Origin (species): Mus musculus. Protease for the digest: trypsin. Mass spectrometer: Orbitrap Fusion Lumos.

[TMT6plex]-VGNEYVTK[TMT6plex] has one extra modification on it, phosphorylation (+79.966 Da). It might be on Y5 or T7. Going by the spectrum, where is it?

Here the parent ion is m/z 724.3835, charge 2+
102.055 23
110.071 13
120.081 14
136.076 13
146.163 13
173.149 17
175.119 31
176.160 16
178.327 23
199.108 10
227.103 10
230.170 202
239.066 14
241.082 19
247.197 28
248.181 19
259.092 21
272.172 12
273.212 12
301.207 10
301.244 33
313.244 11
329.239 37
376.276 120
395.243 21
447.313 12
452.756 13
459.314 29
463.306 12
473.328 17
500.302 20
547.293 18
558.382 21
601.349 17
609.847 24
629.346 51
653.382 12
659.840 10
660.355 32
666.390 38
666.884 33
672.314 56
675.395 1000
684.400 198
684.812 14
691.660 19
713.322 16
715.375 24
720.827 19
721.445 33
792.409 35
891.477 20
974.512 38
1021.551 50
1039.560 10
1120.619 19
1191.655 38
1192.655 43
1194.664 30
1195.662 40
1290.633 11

The ion evidence from b(5) at 792.409 and b(6) at 891.477 matches a modified T7 and not a modification on Y5. With the modification at T7, the peptide reads [TMT6plex]-VGNEYVT[Phospho]K[TMT6plex].

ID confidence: very high
Fragment annotation:
102.055 immonium E
136.076 immonium Y
230.170 cleaved tag
301.244 a(1)
329.239 b(1)
376.276 y(1)
459.314 y(2)-H3PO4
500.302 b(3)
558.382 y(3)-H3PO4
601.349 a(4)
629.346 b(4)
675.395 parent-H3PO4^2
715.375 parent-H2O^2
721.445 y(4)-H3PO4
792.409 b(5)
891.477 b(6)
974.512 b(7)-H3PO4
1021.551 y(7)-H3PO4